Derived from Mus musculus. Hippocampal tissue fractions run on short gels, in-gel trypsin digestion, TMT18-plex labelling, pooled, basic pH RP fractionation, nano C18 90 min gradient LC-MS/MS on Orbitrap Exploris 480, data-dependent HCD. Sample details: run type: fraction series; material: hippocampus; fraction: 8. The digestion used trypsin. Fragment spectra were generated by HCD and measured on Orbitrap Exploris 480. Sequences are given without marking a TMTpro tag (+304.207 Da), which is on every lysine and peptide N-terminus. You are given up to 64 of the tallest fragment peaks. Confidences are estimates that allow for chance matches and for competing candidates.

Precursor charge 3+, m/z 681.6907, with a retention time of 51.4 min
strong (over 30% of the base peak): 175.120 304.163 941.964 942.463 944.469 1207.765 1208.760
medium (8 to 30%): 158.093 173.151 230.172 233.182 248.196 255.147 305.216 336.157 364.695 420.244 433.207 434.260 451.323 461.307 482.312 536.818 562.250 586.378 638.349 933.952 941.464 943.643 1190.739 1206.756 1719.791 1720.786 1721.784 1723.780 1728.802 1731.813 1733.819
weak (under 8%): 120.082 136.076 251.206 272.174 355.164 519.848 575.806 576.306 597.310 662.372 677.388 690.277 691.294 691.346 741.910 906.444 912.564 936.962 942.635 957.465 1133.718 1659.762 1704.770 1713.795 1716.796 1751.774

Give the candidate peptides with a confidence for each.
EVEEKEEEEER (confidence 99%)

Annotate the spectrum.
158.093,y1-NH3+
175.120,y1+
304.163,y2+
305.216,tag ion
433.207,y3+
434.260,b1+
562.250,y4+
662.372,b3+
691.294,y5+
691.346,y8++

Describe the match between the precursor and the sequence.
Using the theoretical m/z of 681.6840, one obtains an error of +9.9 ppm.

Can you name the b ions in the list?
b1 and b3.

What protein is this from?
SH3 domain-binding protein 5 (Sh3bp5, Q9Z131), residues 22 to 32.

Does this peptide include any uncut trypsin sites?
The enzyme failed to cut after K5, giving a count of 1.